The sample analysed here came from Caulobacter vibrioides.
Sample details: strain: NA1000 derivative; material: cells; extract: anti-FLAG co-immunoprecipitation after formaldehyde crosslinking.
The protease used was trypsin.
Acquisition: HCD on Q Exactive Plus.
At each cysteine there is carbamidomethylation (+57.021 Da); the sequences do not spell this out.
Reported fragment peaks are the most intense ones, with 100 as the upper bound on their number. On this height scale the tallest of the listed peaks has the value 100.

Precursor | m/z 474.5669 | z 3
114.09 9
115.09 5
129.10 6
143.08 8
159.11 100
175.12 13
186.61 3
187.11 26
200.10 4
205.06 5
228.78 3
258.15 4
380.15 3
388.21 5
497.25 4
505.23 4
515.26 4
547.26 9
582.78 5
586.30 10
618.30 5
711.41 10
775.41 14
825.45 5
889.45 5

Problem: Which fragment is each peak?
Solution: 115.09: internal AA-CO; 143.08: internal AA; 159.11: a2; 175.12: y1; 187.11: b2; 200.10: internal AAG; 205.06: internal GM[+15.9949]; 258.15: b3; 388.21: y6++; 515.26: y9-CH4SO++; 547.26: y9++; 582.78: y10++; 586.30: y11-CH4SO++; 618.30: y11++; 711.41: y6-CH4SO; 775.41: y6; 825.45: y7-CH4SO; 889.45: y7

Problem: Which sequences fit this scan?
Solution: SVAAGM[+15.9949]NPM[+15.9949]DLKR
Assignment confidence: secure, 99%
Also possible: nothing close

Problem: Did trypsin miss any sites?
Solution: No cut occurred after K12, so the count is 1.